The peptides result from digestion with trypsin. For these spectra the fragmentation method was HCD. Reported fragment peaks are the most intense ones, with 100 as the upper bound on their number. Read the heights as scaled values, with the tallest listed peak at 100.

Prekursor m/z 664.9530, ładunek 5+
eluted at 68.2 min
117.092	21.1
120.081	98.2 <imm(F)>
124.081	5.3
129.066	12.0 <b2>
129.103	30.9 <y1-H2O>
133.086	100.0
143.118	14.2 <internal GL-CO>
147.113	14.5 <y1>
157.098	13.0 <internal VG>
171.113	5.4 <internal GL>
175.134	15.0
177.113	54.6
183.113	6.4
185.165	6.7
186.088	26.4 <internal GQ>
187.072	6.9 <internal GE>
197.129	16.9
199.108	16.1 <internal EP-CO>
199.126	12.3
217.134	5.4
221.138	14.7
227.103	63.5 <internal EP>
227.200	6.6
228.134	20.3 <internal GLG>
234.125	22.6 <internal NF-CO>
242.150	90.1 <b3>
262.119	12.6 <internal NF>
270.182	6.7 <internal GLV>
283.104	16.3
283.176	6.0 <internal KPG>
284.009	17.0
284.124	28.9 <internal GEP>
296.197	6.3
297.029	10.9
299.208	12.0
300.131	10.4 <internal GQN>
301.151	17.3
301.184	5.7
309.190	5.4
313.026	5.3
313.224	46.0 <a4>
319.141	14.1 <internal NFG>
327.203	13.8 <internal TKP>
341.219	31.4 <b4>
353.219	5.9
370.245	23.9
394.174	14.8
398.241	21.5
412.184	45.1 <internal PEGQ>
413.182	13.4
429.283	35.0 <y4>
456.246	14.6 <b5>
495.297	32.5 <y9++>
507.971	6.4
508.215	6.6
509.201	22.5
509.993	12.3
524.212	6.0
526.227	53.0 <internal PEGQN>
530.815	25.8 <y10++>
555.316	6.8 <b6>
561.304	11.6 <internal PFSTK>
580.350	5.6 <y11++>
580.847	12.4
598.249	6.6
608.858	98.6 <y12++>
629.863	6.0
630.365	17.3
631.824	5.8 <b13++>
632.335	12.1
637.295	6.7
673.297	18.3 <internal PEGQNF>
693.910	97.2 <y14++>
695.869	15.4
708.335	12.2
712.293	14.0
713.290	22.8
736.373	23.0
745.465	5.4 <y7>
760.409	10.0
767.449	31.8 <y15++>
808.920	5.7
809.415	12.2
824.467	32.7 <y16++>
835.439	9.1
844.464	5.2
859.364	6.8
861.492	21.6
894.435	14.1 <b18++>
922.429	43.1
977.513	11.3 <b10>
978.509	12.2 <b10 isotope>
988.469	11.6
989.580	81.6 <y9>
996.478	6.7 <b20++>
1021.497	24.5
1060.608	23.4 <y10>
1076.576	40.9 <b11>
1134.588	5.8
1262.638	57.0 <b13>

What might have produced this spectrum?
AGLVDVDGHLVGEPEGQNFGLGVAPFSTKPGKK, near certain

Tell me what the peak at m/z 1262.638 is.
m/z 1262.638 is b13: the first 13 residues (AGLVDVDGHLVGE), charge 1+.

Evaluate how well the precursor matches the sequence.
The mass error is +2.6 ppm, as the calculated m/z is 664.9513.

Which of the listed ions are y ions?
y1, y4, y7, y9, y10, y11, y12, y14, y15 and y16.

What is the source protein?
Kinesin-like protein KIF9 (KIF9, Q9HAQ2), residues 461 to 493.